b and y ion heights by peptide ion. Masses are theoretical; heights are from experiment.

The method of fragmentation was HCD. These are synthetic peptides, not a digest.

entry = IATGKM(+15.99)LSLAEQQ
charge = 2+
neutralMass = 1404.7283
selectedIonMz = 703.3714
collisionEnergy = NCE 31
mass/charge|relative abundance|Annotation
147.08|100|y1
185.13|38|b2
275.14|62|y2
286.18|10|b3
404.18|16|y3
466.27|14|b9²⁺
475.21|24|y4
501.79|12|b10²⁺
618.33|16|b6
731.41|17|b7
818.44|33|b8
931.53|34|b9
1002.57|41|b10
1131.61|26|b11

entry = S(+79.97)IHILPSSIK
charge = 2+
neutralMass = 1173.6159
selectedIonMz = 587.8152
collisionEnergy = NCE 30
mass/charge|relative abundance|Annotation
147.11|39|y1
260.20|11|y2
347.23|4|y3
418.15|14|b3
434.26|7|y4
447.77|100|y8²⁺
504.32|7|y9²⁺
531.23|10|b4
531.31|47|y5
644.40|45|y6
757.48|65|y7
894.54|8|y8
915.43|4|b8

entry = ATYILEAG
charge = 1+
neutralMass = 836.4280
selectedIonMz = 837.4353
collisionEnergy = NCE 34
mass/charge|relative abundance|Annotation
147.08|3|y2
173.09|8|b2
276.12|5|y3
336.16|100|b3
449.24|70|b4
562.32|11|b5
691.37|5|b6

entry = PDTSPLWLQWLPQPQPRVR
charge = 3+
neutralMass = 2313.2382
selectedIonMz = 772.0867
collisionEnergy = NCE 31
mass/charge|relative abundance|Annotation
175.12|5|y1
213.09|33|b2
314.13|16|b3
376.73|4|y6²⁺
401.17|12|b4
489.29|16|y8²⁺
498.22|2|b5
527.34|2|y4
545.83|6|y9²⁺
611.30|3|b6
638.87|10|y10²⁺
702.90|14|y11²⁺
752.45|4|y6
759.44|26|y12²⁺
797.38|3|b7
852.48|25|y13²⁺
909.02|10|y14²⁺
957.55|100|y15²⁺
977.56|8|y8
1001.06|27|y16²⁺
1038.53|2|b9
1051.59|44|y17²⁺
1109.10|30|y18²⁺

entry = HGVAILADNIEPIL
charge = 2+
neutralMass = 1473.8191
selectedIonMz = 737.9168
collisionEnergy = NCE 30
mass/charge|relative abundance|Annotation
132.10|2|y1
195.09|2|b2
245.19|15|y2
331.70|3|b7²⁺
342.24|100|y3
365.19|7|b4
389.22|2|b8²⁺
446.24|7|b9²⁺
471.28|6|y4
478.28|21|b5
502.78|16|b10²⁺
567.30|5|b11²⁺
591.36|22|b6
615.83|3|b12²⁺
662.40|14|b7
777.43|14|b8
891.47|36|b9
1004.55|24|b10
1133.59|93|b11

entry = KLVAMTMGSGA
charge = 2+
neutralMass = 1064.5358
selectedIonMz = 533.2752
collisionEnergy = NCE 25
mass/charge|relative abundance|Annotation
147.08|100|y2
234.11|36|y3
242.19|9|b2
291.13|35|y4
341.25|45|b3
388.21|3|b7²⁺
412.29|25|b4
416.72|13|b8²⁺
422.17|27|y5
460.24|7|b9²⁺
488.75|9|b10²⁺
523.22|72|y6
543.33|84|b5
644.38|32|b6
654.26|10|y7
725.30|31|y8
775.42|50|b7
824.36|6|y9
832.44|47|b8
919.47|76|b9
976.50|28|b10

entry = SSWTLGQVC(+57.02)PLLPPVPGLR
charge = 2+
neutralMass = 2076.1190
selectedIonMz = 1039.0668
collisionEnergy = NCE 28
mass/charge|relative abundance|Annotation
442.28|20|y4
462.20|4|b4
575.28|2|b5
632.30|2|b6
638.40|2|y6
735.45|100|y7
760.36|4|b7
848.54|4|y8
859.43|9|b8
1019.46|4|b9
1058.67|18|y10
1218.70|22|y11
1229.60|2|b11
1317.77|8|y12
1342.68|9|b12
1445.83|2|y13
1502.85|6|y14

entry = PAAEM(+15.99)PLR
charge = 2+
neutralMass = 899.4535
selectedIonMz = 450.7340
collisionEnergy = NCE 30
mass/charge|relative abundance|Annotation
169.10|91|b2
175.12|27|y1
240.13|27|b3
288.20|4|y2
369.18|13|b4
385.26|38|y3
516.21|7|b5
532.29|24|y4
661.33|29|y5
732.37|93|y6
803.41|100|y7

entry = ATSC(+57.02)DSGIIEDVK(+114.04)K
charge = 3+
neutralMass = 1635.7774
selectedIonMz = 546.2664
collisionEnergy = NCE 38
mass/charge|relative abundance|Annotation
147.11|20|y1
173.09|21|b2
389.25|100|y2
488.32|43|y3
535.18|6|b5
603.35|70|y4
679.24|19|b7
732.39|94|y5
792.32|10|b8
845.47|49|y6
958.56|6|y7
1015.58|5|y8
1102.61|5|y9
1217.64|4|y10

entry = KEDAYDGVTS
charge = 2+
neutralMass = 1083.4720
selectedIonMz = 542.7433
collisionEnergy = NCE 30
mass/charge|relative abundance|Annotation
106.05|22|y1
207.10|100|y2
258.14|7|b2
304.14|1|b5²⁺
361.65|6|b6²⁺
373.17|10|b3
390.16|3|b7²⁺
444.21|6|b4
490.22|28|b9²⁺
607.27|11|b5
722.30|18|b6
779.32|50|b7
878.39|92|b8
979.44|10|b9

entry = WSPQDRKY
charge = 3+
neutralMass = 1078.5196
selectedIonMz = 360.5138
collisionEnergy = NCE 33
mass/charge|relative abundance|Annotation
182.08|26|y1
233.64|11|y3²⁺
310.18|7|y2
371.17|4|b3
403.71|77|y6²⁺
447.23|15|y7²⁺
466.28|26|y3
581.30|48|y4
709.36|100|y5
806.42|13|y6

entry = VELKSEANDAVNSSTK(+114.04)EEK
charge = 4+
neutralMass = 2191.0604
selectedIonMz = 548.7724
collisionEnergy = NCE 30
mass/charge|relative abundance|Annotation
147.11|23|y1
229.12|100|b2
276.16|22|y2
342.20|11|b3
343.69|3|b6²⁺
374.70|5|y5²⁺
379.21|4|b7²⁺
405.20|16|y3
418.21|8|y6²⁺
436.23|8|b8²⁺
461.73|15|y7²⁺
493.74|67|b9²⁺
518.75|18|y8²⁺
529.26|30|b10²⁺
568.28|20|y9²⁺
578.80|4|b11²⁺
603.80|9|y10²⁺
617.63|4|y16³⁺
635.82|3|b12²⁺
647.34|36|y4
655.32|4|y17³⁺
661.32|6|y11²⁺
679.33|5|b13²⁺
686.37|11|b6
698.34|5|y18³⁺
748.38|62|y5
757.41|15|b7
773.37|7|b15²⁺
835.42|59|y6
861.89|5|y15²⁺
922.45|66|y7
925.94|5|y16²⁺
986.48|15|b9
1036.49|88|y8
1057.52|23|b10
1135.56|11|y9